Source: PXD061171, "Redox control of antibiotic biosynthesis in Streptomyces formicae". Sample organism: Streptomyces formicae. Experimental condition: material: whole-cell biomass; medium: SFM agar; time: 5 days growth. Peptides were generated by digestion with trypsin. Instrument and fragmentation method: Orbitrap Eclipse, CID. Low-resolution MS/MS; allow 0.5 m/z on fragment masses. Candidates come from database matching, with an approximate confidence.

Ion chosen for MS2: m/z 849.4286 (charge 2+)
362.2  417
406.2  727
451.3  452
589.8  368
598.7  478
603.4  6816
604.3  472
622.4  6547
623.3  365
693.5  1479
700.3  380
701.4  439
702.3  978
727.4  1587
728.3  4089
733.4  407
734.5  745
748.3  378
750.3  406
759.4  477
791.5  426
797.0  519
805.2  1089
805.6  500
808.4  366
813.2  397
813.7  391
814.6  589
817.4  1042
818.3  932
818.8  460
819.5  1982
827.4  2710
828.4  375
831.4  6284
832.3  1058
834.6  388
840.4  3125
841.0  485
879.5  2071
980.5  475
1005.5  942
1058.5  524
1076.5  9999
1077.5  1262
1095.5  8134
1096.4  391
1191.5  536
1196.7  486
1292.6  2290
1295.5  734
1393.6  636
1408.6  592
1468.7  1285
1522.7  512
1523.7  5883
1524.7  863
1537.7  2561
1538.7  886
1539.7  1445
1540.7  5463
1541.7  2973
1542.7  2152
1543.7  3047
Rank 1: [TMTpro]-TTDAGETDTVLDR 0.99
Modified residues: a TMTpro tag on the N-terminus
Share of listed intensity explained: 52%
Bond coverage: 12 of 12
Organism: Streptomyces formicae
Order not fixed by the main ion series: none
Fragment annotation: 1076.5 (y10) | 1095.5 (b8) | 603.4 (y5) | 622.4 (b3) | 1523.7 (b12) | 840.4 (precursor-H2O 2+) | 1292.6 (y12) | 879.5 (b6) | 819.5 (y7) | 693.5 (b4) | 1005.5 (y9) | 1524.7 (b12 isotope) | 1295.5 (b10) | 406.2 (b1) | 1408.6 (b11) | 1191.5 (y11) | 1058.5 (y10-H2O) | 1196.7 (b9) | 980.5 (b7) | 701.4 (y6-NH3) | 733.4 (b5-NH3) | 750.3 (b5) | 1096.4 (b8 isotope) | 623.3 (b3 isotope)